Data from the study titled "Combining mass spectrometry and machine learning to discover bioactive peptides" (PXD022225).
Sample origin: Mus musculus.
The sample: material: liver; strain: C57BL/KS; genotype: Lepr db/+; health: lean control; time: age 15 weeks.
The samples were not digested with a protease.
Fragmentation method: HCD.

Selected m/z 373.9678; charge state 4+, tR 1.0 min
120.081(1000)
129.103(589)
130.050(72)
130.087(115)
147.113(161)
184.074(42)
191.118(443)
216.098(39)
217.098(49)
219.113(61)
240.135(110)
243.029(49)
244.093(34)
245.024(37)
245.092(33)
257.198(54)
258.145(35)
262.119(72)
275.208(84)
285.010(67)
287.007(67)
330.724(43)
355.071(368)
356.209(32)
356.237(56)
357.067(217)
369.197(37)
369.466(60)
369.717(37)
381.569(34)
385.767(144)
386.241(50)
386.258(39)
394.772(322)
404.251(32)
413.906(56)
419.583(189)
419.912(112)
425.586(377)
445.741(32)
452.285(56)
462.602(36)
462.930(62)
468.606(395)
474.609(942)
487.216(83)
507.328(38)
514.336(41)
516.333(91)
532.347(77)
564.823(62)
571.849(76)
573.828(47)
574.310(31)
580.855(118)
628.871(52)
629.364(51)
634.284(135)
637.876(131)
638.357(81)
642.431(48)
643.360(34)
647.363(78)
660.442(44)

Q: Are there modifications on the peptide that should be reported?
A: The answer is no.

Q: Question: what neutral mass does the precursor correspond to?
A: In daltons, 1491.842, from (m/z − 1.00728) × 4.

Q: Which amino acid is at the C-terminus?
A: K, that is, lysine.

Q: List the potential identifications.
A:
- AFNEKDKKKEKK (0.99)

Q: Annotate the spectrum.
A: y1+ 147.113, y2+ 275.208, y3+ 404.251, y4+ 532.347, y5+ 660.442, y5++ 330.724, y6++ 394.772, y7++ 452.285, y8++ 516.333, y9++ 580.855, y10++ 637.876, y10+++ 425.586, y11+++ 474.609, y11++++ 356.209, b2+ 219.113, y1-H2O+ 129.103, y1-NH3+ 130.087, y2-H2O+ 257.198, y3-H2O+ 386.241, y4-H2O+ 514.336, y5-H2O+ 642.431, y6-H2O++ 385.767, y6-NH3++ 386.258, y8-H2O++ 507.328, y9-H2O++ 571.849, y10-H2O++ 628.871, y10-NH3++ 629.364, a2+ 191.118, prec-H2O++++ 369.466, int NE-CO 216.098, int EK-H2O 240.135, int NE 244.093, int EK 258.145, int FN 262.119, int NEKD 487.216, F immonium 120.081, prec-H2O++++ isotope 369.717